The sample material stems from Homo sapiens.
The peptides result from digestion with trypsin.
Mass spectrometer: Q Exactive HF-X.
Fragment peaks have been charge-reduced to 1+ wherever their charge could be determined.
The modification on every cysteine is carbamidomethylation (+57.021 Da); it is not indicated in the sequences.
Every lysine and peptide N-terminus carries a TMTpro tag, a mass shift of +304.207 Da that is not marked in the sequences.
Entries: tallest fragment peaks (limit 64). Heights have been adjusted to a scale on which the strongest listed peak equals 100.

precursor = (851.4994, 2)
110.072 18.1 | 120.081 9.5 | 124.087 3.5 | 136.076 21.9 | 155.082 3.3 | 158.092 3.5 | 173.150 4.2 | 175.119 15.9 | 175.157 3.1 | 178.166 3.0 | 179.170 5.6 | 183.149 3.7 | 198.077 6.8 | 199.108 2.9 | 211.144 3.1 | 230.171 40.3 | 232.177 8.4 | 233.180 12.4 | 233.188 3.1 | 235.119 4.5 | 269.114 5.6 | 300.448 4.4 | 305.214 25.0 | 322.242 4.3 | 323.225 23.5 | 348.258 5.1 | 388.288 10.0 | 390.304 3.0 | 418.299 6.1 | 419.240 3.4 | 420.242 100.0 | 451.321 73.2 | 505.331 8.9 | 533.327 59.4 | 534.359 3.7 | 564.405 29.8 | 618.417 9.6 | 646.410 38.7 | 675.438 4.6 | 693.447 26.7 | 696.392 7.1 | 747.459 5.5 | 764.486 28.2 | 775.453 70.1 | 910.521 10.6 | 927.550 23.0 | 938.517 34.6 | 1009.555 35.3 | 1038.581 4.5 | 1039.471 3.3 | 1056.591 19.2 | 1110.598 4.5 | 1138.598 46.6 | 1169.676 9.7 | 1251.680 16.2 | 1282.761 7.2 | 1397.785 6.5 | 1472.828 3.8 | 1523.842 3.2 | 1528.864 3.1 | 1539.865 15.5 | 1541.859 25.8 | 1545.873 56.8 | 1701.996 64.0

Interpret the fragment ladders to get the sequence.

The neutral mass calculated from the precursor m/z 851.4994 and charge 2+ is 1700.984 Da.

Take water plus a proton (19.018) as the start and read the y series from the C-terminus:
y1 451.321: +432.303 = K(+304.21)
y2 564.405: +113.084 = L/I
y3 693.447: +129.042 = E
y4 764.486: +71.039 = A
y5 927.550: +163.064 = Y
y6 1056.591: +129.041 = E
y7 1169.676: +113.085 = L/I
y8 1282.761: +113.085 = L/I
What remains between the final y ion and the whole peptide (MH+)? 419.23 = D with the terminal +304.21

b ladder, read from the N-terminal end, beginning with a proton (1.007):
b1 420.242: +419.235 = D with the terminal +304.21
b2 533.327: +113.085 = L/I
b3 646.410: +113.083 = L/I
b4 775.453: +129.043 = E
b5 938.517: +163.064 = Y
b6 1009.555: +71.038 = A
b7 1138.598: +129.043 = E
b8 1251.680: +113.082 = L/I
Subtract the last b ion from the whole peptide (MH+, less water): 432.30 = K(+304.21)

We match the spectrum to DIIEYAELK, calculated mass 1700.985 Da. Caveat: nothing in these steps tells L from I.

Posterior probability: 0.99
Fragment assignments: y1 (451.321); y2 (564.405); y3 (693.447); y4 (764.486); y5 (927.550); y6 (1056.591); y7 (1169.676); y8 (1282.761); b1 (420.242); b2 (533.327); b3 (646.410); b4 (775.453); b5 (938.517); b6 (1009.555); b7 (1138.598); b8 (1251.680); y3-H2O (675.438); y4-NH3 (747.459); y5-NH3 (910.521); y6-H2O (1038.581); a2 (505.331); a3 (618.417); a7 (1110.598); p (1701.996); imm(Y) (136.076); whole tag (305.214)